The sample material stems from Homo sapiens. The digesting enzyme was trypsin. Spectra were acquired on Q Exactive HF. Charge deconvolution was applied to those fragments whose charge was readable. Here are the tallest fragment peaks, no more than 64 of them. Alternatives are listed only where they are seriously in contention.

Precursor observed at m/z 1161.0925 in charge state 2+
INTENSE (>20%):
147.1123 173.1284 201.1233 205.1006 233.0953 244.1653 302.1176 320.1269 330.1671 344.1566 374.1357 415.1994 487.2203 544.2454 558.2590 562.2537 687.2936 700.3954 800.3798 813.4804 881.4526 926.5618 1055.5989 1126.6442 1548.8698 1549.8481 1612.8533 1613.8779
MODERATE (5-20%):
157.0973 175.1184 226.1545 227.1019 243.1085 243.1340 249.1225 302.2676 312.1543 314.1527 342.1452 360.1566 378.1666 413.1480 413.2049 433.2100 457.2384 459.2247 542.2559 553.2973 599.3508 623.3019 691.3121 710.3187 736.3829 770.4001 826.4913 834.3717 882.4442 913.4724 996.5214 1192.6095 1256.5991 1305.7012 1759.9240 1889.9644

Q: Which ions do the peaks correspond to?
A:
* 147.11 = y(1) +K
* 244.17 = y(2) +P
* 599.35 = y(5) +NQI
* 700.40 = y(6) +T
* 813.48 = y(7) +I
* 926.56 = y(8) +I
* 1055.60 = y(9) +E
* 1126.64 = y(10) +A
* 1612.85 = y(14)
* 1759.92 = y(15) +F
* 233.10 = b(2) +TM
* 320.13 = b(3) +S
* 433.21 = b(4) +I
* 562.25 = b(5) +E
* 226.15 = y(2)-18
* 302.12 = b(3)-18
* 415.20 = b(4)-18
* 544.25 = b(5)-18
* 691.31 = b(6)-18
* 205.10 = a(2)
* 173.13 = int. SI-28
* 201.12 = int. SI
* 227.10 = int. PE
* 243.11 = int. NQ
* 243.13 = int. IE
* 312.15 = int. SIE-18
* 330.17 = int. SIE
* 344.16 = int. TNQ
* 374.14 = int. PEM(ox)
* 457.24 = int. ITNQ
* 487.22 = int. PEM(ox)L
* 558.26 = int. PEM(ox)LA

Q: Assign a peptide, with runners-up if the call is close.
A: TMSIEFPEM(ox)LAEIITNQIPK (confidence 0.99)